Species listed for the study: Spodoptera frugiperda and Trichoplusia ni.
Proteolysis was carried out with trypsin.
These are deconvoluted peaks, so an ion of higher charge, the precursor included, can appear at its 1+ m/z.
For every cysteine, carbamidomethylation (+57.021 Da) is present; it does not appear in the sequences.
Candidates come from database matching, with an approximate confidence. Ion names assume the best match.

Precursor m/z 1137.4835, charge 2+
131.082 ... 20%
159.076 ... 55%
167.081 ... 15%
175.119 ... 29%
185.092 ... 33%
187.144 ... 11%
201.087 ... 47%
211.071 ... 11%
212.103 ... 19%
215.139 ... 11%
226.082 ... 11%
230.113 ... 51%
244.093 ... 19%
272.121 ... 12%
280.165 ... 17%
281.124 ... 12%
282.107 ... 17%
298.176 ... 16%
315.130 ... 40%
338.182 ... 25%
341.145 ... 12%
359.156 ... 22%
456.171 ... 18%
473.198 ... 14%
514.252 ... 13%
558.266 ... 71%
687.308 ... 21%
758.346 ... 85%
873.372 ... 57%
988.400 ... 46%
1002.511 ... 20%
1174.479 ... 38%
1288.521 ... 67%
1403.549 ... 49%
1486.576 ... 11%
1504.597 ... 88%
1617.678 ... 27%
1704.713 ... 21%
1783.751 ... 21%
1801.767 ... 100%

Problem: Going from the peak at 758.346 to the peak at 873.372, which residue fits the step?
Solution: The spacing comes out at 115.026. That corresponds to aspartate (D), residue mass 115.027.

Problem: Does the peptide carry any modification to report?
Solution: No reportable modification.

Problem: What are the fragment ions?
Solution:
ion	m/z
y1 +R	175.119
y2 +Y	338.182
y4 +GY	558.266
y5 +E	687.308
y6 +A	758.346
y7 +D	873.372
y8 +D	988.400
y9 +W	1174.479
y10 +N	1288.521
y11 +D	1403.549
y12 +T	1504.597
y13 +L	1617.678
y14 +S	1704.713
y15 +P	1801.767
b2 +SA	159.076
b3 +A	230.113
b4 +E	359.156
b5 +N	473.198
y12-H2O	1486.576
y15-H2O	1783.751
b3-H2O	212.103
b4-H2O	341.145
b5-NH3	456.171
a2	131.082
internal PS-H2O	167.081
internal PS	185.092
internal LT-CO	187.144
internal AE	201.087
internal LT	215.139
internal EN-H2O	226.082
internal EN	244.093
internal PSL-H2O	280.165
internal PSL	298.176
internal AEN	315.130
internal PSLTD	514.252

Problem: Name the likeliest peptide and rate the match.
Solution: SAAENPSLTDNWDDAEGYYR
Confidence in the match: 0.99

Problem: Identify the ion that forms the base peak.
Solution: The peak at m/z 1801.767 belongs to y15, i.e. the last 15 residues (PSLTDNWDDAEGYYR), charge 1+.

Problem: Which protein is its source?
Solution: Serine/threonine-protein kinase PRP4 homolog (SFRICE_006765, A0A2H1VXW0, Spodoptera frugiperda), residues 573 to 592 (other genes whose proteins hold it: 1).

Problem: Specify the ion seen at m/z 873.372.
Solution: m/z 873.372 is assigned as y7, that is, the last 7 residues (DAEGYYR), charge 1+.